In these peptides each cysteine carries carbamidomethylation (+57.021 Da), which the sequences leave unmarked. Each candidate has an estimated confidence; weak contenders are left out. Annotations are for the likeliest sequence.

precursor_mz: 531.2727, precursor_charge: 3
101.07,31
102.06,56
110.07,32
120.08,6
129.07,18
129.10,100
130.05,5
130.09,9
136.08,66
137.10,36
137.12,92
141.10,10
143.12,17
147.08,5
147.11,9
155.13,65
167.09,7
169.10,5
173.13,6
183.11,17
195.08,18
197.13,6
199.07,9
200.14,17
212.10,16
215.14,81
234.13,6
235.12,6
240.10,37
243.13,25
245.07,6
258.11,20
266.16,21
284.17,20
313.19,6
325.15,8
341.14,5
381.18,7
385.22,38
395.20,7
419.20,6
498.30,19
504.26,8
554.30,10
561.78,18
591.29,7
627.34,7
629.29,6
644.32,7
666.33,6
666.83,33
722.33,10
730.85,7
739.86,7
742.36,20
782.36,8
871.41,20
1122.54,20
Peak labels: 101.07 (immonium Q) | 102.06 (immonium E) | 137.12 (y1-H2O) | 155.13 (y1) | 215.14 (a2) | 243.13 (b2) | 266.16 (y2-H2O) | 284.17 (y2) | 385.22 (y3) | 498.30 (y4) | 504.26 (y8(2+)) | 561.78 (y9(2+)) | 627.34 (y5) | 666.33 (y11-H2O(2+)) | 666.83 (y11-NH3(2+)) | 730.85 (y12-H2O(2+)) | 739.86 (y12(2+)) | 742.36 (y6) | 871.41 (y7) | 1122.54 (y9)
Best match: IEQVDK(+8.01)EDEITEK(+8.01) - 0.99
Mods: a heavy SILAC label on K6 and a heavy SILAC label on K13; Chemical formula: C54[13C]12H110N12[15N]4O28; Calculated mass: 1590.7959 Da; Error: +0.2 ppm; Explained intensity: 51%; Bonds covered: 11 of 12; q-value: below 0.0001; Source protein: Nucleolar protein 58 (NOP58, Q9Y2X3); Residues: 445-457; Neutral mass: 1590.796 Da; Residues the ladder does not order: Q3-V4

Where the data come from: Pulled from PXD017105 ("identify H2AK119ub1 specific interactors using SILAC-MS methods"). Sampled organism(s): Homo sapiens. Conditions of this sample: strain: HEK293T; material: nuclear extract pull-down; extract: mononucleosome pull-down, in-gel digest; bait: H2AK119ub1 mononucleosome and unmodified H2A mononucleosome mixed. Cleaved with trypsin. The instrument was Q Exactive, and the fragmentation method was HCD.